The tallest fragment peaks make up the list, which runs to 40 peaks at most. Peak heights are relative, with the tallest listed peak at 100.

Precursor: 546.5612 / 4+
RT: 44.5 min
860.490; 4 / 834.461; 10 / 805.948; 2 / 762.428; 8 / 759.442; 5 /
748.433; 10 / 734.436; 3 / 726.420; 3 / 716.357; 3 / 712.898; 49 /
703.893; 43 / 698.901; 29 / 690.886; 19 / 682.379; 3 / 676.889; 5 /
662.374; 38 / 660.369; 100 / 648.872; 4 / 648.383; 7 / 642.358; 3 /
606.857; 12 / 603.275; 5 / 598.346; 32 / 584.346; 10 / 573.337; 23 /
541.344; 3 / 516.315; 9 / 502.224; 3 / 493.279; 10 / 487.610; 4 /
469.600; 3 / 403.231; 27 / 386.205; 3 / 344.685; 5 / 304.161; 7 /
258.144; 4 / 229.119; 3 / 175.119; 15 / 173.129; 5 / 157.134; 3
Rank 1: TERDTLLRPLQTVSGIVER (firm, 99%)
Precursor mass error: +4.0 ppm
Cleavages seen: 13 of 18
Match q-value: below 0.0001
Measured neutral mass: 2182.216 Da
Explained peaks:
mz,ion
175.12,y1 +R
304.16,y2 +E
403.23,y3 +V
516.32,y4 +I
573.34,y5 +G
660.37,y6 +S
759.44,y7 +V
860.49,y8 +T
734.44,y13++
502.22,b4
603.28,b5 +T
716.36,b6 +L
493.28,b8++ +LR
598.35,b10++ +PL
662.37,b11++ +Q
712.90,b12++ +T
762.43,b13++ +V
805.95,b14++ +S
834.46,b15++ +G
386.21,y3-NH3
642.36,y6-H2O
703.89,b12-H2O++
229.12,int. VE
258.14,int. SGI

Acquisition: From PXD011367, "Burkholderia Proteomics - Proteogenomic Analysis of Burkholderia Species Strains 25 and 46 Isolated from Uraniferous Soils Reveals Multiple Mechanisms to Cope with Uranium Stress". Organism of origin: Burkholderia sp. H5.7(2011). Sample conditions: strain: SRS-46; genome: SAMN08567954; material: cells; treatment: untreated (no uranium); dose: 0 µM uranium; time: 1 day; medium: 4 M medium with 0.04% yeast extract. Protein digestion was performed with trypsin. Instrument used: Q Exactive.